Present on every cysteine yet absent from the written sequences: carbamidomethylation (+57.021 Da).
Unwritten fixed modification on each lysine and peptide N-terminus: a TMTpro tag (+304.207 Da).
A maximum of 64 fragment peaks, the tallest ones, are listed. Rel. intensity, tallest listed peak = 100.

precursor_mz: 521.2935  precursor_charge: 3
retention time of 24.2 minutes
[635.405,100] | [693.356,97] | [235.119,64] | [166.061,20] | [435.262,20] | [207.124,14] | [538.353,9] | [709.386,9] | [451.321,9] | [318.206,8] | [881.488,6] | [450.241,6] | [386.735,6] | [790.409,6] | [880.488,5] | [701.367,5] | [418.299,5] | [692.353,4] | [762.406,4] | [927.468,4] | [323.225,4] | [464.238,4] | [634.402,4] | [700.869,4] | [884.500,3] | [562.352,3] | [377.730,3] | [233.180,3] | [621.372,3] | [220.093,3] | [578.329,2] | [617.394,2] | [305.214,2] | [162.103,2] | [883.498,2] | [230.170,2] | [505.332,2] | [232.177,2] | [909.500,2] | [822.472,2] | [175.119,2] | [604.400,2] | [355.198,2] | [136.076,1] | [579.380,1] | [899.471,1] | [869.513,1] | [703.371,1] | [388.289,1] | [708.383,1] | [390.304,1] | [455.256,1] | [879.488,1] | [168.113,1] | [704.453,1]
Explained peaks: 451.321 -> y1 +K, 538.353 -> y2 +S, 635.405 -> y3 +P, 318.206 -> y3 2+, 386.735 -> y4 2+ +H, 869.513 -> y5 +P, 435.262 -> y5 2+, 418.299 -> b1 +L, 578.329 -> b2 +C, 693.356 -> b3 +D, 790.409 -> b4 +P, 927.468 -> b5 +H, 464.238 -> b5 2+, 617.394 -> y3-H2O, 377.730 -> y4-H2O 2+, 390.304 -> a1, 899.471 -> a5, 207.124 -> PH-CO internal, 235.119 -> PH internal, 305.214 -> tag ion
Top hit: LCDPHPSK (confidence 0.99)
PTMs: only the fixed ones | Monoisotopic mass: 1560.8579 Da | Error: +0.5 ppm | Explained intensity: 75% | Taxon: Mus musculus | Precursor neutral mass: 1560.859 Da

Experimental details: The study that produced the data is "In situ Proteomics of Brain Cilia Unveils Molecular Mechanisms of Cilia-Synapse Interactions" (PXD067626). Biological source: Mus musculus. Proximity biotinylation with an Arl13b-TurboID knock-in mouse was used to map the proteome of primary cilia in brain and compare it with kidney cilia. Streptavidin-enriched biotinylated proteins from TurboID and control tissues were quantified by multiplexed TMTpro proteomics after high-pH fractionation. Recorded for this sample: extract: streptavidin-enriched biotinylated proteins; fraction: fraction 6. Digestion enzyme: trypsin. The experiment used HCD for fragmentation.